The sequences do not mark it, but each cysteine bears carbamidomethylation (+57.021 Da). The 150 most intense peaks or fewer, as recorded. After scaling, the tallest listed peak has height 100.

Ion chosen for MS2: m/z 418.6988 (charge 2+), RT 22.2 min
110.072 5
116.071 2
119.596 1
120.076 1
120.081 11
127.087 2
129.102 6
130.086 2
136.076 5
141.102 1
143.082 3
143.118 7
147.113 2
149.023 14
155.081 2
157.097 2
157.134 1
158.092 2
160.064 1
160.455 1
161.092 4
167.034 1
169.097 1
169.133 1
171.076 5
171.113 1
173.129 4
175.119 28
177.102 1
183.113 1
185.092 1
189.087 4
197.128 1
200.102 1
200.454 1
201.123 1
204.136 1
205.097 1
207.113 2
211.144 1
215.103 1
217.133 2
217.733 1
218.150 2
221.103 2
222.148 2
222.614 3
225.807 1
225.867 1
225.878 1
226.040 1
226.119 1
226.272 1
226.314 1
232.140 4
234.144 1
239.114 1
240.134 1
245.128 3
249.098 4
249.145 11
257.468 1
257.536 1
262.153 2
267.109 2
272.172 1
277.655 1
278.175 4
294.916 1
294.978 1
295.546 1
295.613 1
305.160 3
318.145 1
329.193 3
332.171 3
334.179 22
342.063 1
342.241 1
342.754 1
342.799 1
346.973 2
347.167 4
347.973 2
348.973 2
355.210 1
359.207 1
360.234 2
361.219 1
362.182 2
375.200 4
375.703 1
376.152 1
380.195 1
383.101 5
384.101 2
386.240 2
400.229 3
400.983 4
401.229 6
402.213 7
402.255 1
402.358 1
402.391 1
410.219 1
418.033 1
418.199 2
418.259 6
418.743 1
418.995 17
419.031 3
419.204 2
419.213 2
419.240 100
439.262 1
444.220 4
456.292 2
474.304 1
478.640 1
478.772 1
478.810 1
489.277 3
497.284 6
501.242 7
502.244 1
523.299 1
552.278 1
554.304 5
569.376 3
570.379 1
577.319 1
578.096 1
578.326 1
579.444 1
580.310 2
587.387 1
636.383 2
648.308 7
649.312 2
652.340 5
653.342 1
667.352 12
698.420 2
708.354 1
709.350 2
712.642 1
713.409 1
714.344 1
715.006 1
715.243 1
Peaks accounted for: 120.081 [imm. F]; 158.092 [y1-NH3]; 161.092 [a2]; 171.076 [b2-H2O]; 175.119 [y1]; 189.087 [b2]; 222.614 [y4++]; 232.140 [y2]; 318.145 [b3-H2O]; 347.167 [y3]; 444.220 [y4]; 501.242 [y5]; 502.244 [y5 isotope]; 648.308 [y6]; 649.312 [y6 isotope]
What it could be:
* TSFGPN(deam)GR - 0.99
Modified residues: deamidation on N6; Mass error: +0.7 ppm; Matched intensity: 17%; Bond coverage: 6 of 7; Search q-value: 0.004; From protein: CCT-theta (A0A0F7SXH2); Position in protein: 43-50; Measured neutral mass: 835.383 Da

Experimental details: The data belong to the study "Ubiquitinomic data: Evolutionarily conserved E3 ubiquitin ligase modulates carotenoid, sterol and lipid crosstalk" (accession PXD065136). Biological source: Phaffia rhodozyma. Sample details: strain: CBS 6938; genotype: wild type; material: cells; time: 12 h culture; extract: K-ε-GG ubiquitin remnant peptide enrichment. Peptides were generated by digestion with trypsin. These are HCD spectra acquired on Q Exactive HF-X.